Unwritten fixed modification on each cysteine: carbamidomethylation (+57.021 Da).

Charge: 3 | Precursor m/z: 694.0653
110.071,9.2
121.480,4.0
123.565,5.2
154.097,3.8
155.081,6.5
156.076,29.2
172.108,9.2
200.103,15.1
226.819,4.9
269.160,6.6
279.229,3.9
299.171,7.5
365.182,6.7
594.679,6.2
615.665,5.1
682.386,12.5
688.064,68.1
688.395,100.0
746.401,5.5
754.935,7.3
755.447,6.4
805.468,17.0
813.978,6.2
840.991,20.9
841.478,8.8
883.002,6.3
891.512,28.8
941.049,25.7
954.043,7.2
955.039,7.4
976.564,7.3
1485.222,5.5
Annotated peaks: 156.076 (y1 +H) | 269.160 (y2 +I) | 805.468 (y13++) | 840.991 (y14++ +A) | 891.512 (y15++ +T) | 594.679 (y15+++) | 941.049 (y16++ +V) | 976.564 (y17++ +A) | 200.103 (b2 +QA) | 299.171 (b3 +V) | 883.002 (y15-NH3++) | 172.108 (a2) | 688.064 (prec-H2O+++) | 688.395 (prec-NH3+++) | 110.071 (Imm-H)
Peptide: QAVTATLEEKRKEKAKIH
Confidence: strong
Other contenders: nothing close
Calculated mass: 2079.1800 Da | Precursor error: -2.9 ppm | Matched intensity: 77% | Cleavages seen: 7 of 17 | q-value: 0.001 | Order not shown by the fragments: T6-K16

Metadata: Material from Homo sapiens was analysed. Sample details: material: prefrontal cortex, sarkosyl-insoluble filament extract; clinical group: FTLD-TDP type C; extract: sarkosyl-insoluble, chymotrypsin digest; fraction: 4. Digestion of the proteins employed chymotrypsin. Tandem mass spectra were obtained on Q Exactive Plus by means of HCD fragmentation.